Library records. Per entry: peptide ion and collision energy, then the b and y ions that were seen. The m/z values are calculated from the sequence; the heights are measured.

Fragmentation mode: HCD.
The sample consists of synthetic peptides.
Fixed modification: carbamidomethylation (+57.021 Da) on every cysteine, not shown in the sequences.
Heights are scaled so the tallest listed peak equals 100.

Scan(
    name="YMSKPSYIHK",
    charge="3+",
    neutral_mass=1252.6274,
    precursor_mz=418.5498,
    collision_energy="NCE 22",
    mz=np.array([545.789,480.269,744.404,295.111,372.706,147.113,436.753,284.172,554.268,970.470,397.256,560.319,647.351,959.531,429.197]),
    abundance=np.array([100,92,45,11,10,6,6,3,3,3,3,2,2,1,1]),
    annotation=["y9 2+","y8 2+","y6","b2","y6 2+","y1","y7 2+","y2","b9 2+","b8","y3","y4","y5","y8","b7 2+"]
)

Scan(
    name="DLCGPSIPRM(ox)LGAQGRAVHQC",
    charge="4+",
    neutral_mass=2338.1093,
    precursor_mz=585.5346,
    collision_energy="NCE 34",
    mz=np.array([179.048,650.996,229.118,704.340,631.989,632.657,307.107,532.933,389.149,798.896,444.166,599.635,599.638,947.480,542.259,827.394,678.344,898.948,898.954,446.170,948.483,955.453,975.991,750.370,672.319,414.201]),
    abundance=np.array([100,95,59,56,46,31,31,24,22,18,17,9,9,8,6,5,5,4,4,4,4,4,4,3,3,1]),
    annotation=["y1","y18 3+","b2","y19 3+","y17 3+","b18 3+","y2","y14 3+","b3","y14 2+","y3","b17 3+","y16 3+","y17 2+","y10 2+","y7","b19 3+","b17 2+","y16 2+","b4","b18 2+","y8","y18 2+","y13 2+","y12 2+","y7 2+"]
)

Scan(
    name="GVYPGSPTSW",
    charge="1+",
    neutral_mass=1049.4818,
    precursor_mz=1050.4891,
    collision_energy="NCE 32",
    mz=np.array([490.230,731.336,292.129,894.399,577.262,205.097,393.177,561.267,320.160,157.097,634.283,846.399,759.367,658.320]),
    abundance=np.array([100,94,44,19,16,14,9,8,5,3,2,1,1,1]),
    annotation=["y4","y7","y2","y8","y5","y1","y3","b6","b3","b2","y6","b9","b8","b7"]
)

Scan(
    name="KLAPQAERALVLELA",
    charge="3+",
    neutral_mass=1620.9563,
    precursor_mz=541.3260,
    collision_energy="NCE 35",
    mz=np.array([710.420,589.356,645.898,203.139,539.822,313.223,242.186,766.962,483.280,1177.705,1078.637,738.414,609.372,332.182,447.761]),
    abundance=np.array([100,68,53,31,23,16,6,5,4,2,2,2,1,1,1]),
    annotation=["b13 2+","b11 2+","b12 2+","y2","b10 2+","b3","b2","b14 2+","b9 2+","b11","b10","b7","b6","y3","b8 2+"]
)